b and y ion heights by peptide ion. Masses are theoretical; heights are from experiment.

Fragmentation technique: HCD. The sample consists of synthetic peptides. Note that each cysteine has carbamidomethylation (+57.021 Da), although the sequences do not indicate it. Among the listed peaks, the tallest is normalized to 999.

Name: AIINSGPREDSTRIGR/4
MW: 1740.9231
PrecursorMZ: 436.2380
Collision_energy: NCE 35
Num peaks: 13
175.12 20 y1
185.13 60 b2
232.14 10 y2
345.21 310 y6^2
402.72 40 y7^2
415.22 20 y11^3
444.23 50 y12^3
467.24 10 y8^2
482.25 270 y13^3
519.94 999 y14^3
557.64 60 y15^3
665.84 20 y12^2
722.87 40 y13^2

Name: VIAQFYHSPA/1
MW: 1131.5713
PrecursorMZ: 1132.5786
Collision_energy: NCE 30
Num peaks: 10
213.16 190 b2
274.14 130 y3
411.20 420 y4
412.26 260 b4
559.32 450 b5
574.26 210 y5
722.39 200 b6
859.45 809 b7
946.48 999 b8
1043.53 130 b9

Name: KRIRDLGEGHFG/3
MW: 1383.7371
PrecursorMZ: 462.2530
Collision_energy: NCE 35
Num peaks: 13
223.11 370 y2
277.70 20 b4^2
335.21 140 b5^2
360.17 20 y3
420.26 20 b7^2
484.79 110 b8^2
494.24 20 y9^2
513.30 749 b9^2
581.83 999 b10^2
603.25 20 y6
669.42 20 b5
716.34 10 y7
1025.59 30 b9

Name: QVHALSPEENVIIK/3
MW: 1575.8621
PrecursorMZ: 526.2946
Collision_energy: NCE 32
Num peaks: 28
147.11 320 y1
218.62 10 b4^2
228.13 10 b2
260.20 320 y2
275.16 30 b5^2
318.68 60 b6^2
365.19 200 b3
367.20 90 b7^2
373.28 190 y3
431.72 20 b8^2
436.23 250 b4
471.27 999 y8^2
472.35 90 y4
496.25 30 b9^2
514.78 80 y9^2
549.31 250 b5
553.27 60 b10^2
586.39 270 y5
602.80 20 b11^2
636.35 539 b6
715.43 619 y6
844.48 400 y7
862.44 70 b8
941.53 310 y8
991.48 30 b9
1028.56 40 y9
1105.53 20 b10
1204.60 20 b11

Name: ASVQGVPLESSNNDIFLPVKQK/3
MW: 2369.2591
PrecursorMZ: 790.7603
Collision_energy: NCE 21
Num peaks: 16
159.08 10 b2
258.14 20 b3
275.17 20 y2
386.20 60 b4
443.22 30 b5
542.29 140 b6
599.39 30 y5
745.40 20 y13^2
809.93 10 y14^2
859.54 10 y7
914.99 999 y16^2
964.53 50 y17^2
993.04 310 y18^2
1048.55 50 b20^2
1057.07 120 y19^2
1106.60 10 y20^2

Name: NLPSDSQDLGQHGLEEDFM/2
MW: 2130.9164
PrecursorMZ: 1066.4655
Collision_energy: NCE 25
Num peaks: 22
228.13 80 b2
297.13 30 y2
325.19 20 b3
541.20 10 y4
670.24 10 y5
840.34 10 y7
857.36 10 b8
860.89 10 b16^2
918.41 30 b17^2
952.90 999 y17^2
970.45 20 b9
977.40 30 y8
991.94 40 b18^2
1009.44 40 y18^2
1162.48 70 y10
1275.57 30 y11
1390.59 30 y12
1462.69 10 b14
1605.68 20 y14
1720.71 10 y15
1807.74 10 y16
1904.80 50 y17

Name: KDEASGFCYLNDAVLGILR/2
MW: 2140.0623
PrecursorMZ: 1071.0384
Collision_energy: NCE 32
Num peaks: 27
175.12 500 y1
244.13 430 b2
288.20 340 y2
373.17 250 b3
401.29 80 y3
444.21 310 b4
458.31 599 y4
531.24 230 b5
571.39 509 y5
588.26 90 b6
670.46 190 y6
735.33 300 b7
741.50 999 y7
856.53 310 y8
895.36 150 b8
970.57 659 y9
1058.42 90 b9
1083.65 490 y10
1171.51 70 b10
1246.72 360 y11
1285.55 50 b11
1400.58 70 b12
1406.75 390 y12
1553.81 130 y13
1610.84 200 y14
1697.87 180 y15
1768.91 60 y16

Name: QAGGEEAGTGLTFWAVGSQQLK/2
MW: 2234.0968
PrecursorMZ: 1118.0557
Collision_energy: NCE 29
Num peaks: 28
147.11 60 y1
200.10 90 b2
257.12 50 b3
260.20 80 y2
314.15 40 b4
388.26 100 y3
443.19 70 b5
516.31 80 y4
572.23 100 b6
603.35 150 y5
643.27 60 b7
660.37 999 y6
700.29 40 b8
759.44 470 y7
801.34 50 b9
830.47 609 y8
971.44 60 b11
1016.55 430 y9
1018.51 30 y20^2
1163.62 320 y10
1219.56 20 b13
1264.67 430 y11
1377.75 110 y12
1434.77 280 y13
1535.82 110 y14
1592.84 320 y15
1663.88 160 y16
1792.92 40 y17

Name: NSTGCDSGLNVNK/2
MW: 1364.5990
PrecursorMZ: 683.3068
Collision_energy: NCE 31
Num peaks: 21
147.11 120 y1
202.08 310 b2
261.16 400 y2
303.13 90 b3
360.15 10 b4
360.22 140 y3
474.27 230 y4
503.73 80 y9^2
582.77 90 y11^2
587.35 50 y5
626.29 60 y12^2
644.37 210 y6
722.24 10 b7
731.40 320 y7
846.43 350 y8
892.35 20 b9
1006.46 260 y9
1063.48 999 y10
1105.46 40 b11
1164.53 320 y11
1251.56 10 y12

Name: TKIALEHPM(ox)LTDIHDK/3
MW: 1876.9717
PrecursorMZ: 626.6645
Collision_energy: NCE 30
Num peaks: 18
147.11 60 y1
230.15 320 b2
262.14 100 y2
343.23 130 b3
399.20 60 y3
414.27 10 b4
512.28 140 y4
543.27 210 y9^2
611.80 70 y10^2
676.32 40 y11^2
683.86 40 b12^2
728.36 20 y6
732.86 100 y12^2
768.38 509 y13^2
824.92 999 y14^2
841.44 40 y7
888.97 10 y15^2
1085.53 140 y9

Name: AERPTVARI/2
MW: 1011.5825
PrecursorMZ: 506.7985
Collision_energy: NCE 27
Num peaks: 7
201.09 154 b2
357.19 538 b3
406.76 615 y7^2
441.25 538 b8^2
654.36 154 b6
656.41 999 y6
725.39 230 b7

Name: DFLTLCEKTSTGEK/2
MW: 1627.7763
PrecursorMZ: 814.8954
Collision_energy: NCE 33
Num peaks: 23
147.11 180 y1
263.10 999 b2
276.16 50 y2
333.18 100 y3
376.19 270 b3
434.22 90 y4
477.23 230 b4
520.24 210 y9^2
521.26 190 y5
576.78 200 y10^2
622.30 280 y6
627.31 350 y11^2
683.85 280 y12^2
750.40 290 y7
757.38 100 y13^2
879.44 300 y8
1039.47 769 y9
1108.53 50 b9
1152.56 480 y10
1195.57 40 b10
1253.60 609 y11
1296.61 30 b11
1366.69 110 y12

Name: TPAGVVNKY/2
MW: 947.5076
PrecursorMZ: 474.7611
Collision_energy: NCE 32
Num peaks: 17
182.08 170 y1
199.11 440 b2
270.14 180 b3
310.18 280 y2
327.17 140 b4
375.71 30 y7^2
384.22 20 b8^2
424.24 999 y8^2
426.23 200 b5
523.29 180 y4
525.30 80 b6
622.36 40 y5
639.35 30 b7
679.38 260 y6
750.41 310 y7
767.44 10 b8
847.47 60 y8

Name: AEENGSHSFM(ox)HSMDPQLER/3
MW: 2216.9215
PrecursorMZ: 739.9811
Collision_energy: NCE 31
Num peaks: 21
175.12 146 y1
201.09 240 b2
321.68 27 y5^2
330.13 27 b3
417.25 27 y3
556.76 80 y9^2
630.28 27 y10^2
642.36 999 y5
665.76 40 b12^2
747.33 27 y12^2
757.38 107 y6
788.79 80 b14^2
815.86 67 y13^2
887.89 93 y15^2
888.42 213 y7
944.91 93 y16^2
959.39 27 b9
975.46 226 y8
1009.43 40 y17^2
1106.42 40 b10
1112.52 93 y9